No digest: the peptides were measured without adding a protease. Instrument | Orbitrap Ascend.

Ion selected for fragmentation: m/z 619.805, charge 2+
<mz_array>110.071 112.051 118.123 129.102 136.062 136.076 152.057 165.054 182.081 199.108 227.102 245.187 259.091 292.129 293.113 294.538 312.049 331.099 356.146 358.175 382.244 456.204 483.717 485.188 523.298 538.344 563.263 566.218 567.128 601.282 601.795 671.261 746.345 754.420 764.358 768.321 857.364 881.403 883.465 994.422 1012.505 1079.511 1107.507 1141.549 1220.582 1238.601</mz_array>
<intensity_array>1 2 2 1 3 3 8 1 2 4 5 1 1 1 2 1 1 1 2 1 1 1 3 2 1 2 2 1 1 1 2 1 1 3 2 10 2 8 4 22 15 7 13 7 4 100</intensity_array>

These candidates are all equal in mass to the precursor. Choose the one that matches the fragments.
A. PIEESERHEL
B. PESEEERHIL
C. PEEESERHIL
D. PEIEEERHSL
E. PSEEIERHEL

Answer: C (PEEESERHIL). A count of matched b and y ions gives 2 for A, 9 for B, 13 for C, 4 for D and 2 for E.

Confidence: confident
Labelled peaks: 245.187 = y2, 382.244 = y3, 538.344 = y4, 754.420 = y6, 883.465 = y7, 1012.505 = y8, 1141.549 = y9, 227.102 = b2, 356.146 = b3, 485.188 = b4, 857.364 = b7, 994.422 = b8, 1107.507 = b9, 199.108 = a2, 1079.511 = a9, 1238.601 = precursor, 110.071 = immonium H